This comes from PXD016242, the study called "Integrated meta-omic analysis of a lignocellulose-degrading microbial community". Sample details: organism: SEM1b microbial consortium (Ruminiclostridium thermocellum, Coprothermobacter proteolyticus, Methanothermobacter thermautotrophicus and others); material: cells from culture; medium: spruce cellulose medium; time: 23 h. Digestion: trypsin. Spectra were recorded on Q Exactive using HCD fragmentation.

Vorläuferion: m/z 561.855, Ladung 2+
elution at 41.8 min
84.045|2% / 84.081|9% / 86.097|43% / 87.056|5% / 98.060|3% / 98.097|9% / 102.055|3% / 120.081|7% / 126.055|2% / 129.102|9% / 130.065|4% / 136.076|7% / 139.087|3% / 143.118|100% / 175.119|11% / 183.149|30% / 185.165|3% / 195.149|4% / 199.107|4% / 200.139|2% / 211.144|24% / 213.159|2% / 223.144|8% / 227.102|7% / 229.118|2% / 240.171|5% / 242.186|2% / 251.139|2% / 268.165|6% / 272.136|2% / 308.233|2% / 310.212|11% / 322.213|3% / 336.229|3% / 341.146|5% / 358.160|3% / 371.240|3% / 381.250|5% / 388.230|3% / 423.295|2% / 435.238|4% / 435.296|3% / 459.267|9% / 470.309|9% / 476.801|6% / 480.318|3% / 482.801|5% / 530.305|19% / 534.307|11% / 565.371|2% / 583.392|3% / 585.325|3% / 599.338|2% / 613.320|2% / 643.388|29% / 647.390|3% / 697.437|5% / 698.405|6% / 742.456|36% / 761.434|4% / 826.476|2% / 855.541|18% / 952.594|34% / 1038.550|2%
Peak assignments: y1 175.119 | y3 388.230 | y4 459.267 | y5 530.305 | y6 643.388 | y7 742.456 | y8 855.541 | y9 952.594 | y9++ 476.801 | b2 268.165 | b3 381.250 | b4 480.318 | y2-NH3 272.136 | a1 143.118 | a2 240.171 | internal PI-CO 183.149 | internal IV-CO 185.165 | internal PI 211.144 | internal IV 213.159 | internal PIV 310.212 | internal PIVL 423.295 | internal PIVLAA 565.371 | immonium L/I 86.097 | immonium N 87.056
Assignment: [Carbamidomethyl]-LPIVLAAVNR
Conf.: strong
PTMs: carbamidomethylation on the N-terminus
Elemental formula: C51H91N15O13
Intensity explained: 71%
Protein match: Pyruvate flavodoxin/ferredoxin oxidoreductase domain protein (Cthe_2392, A3DI15)
Residues: 100-109
Taxon: Acetivibrio thermocellus
Order not fixed by the main ion series: V8-N9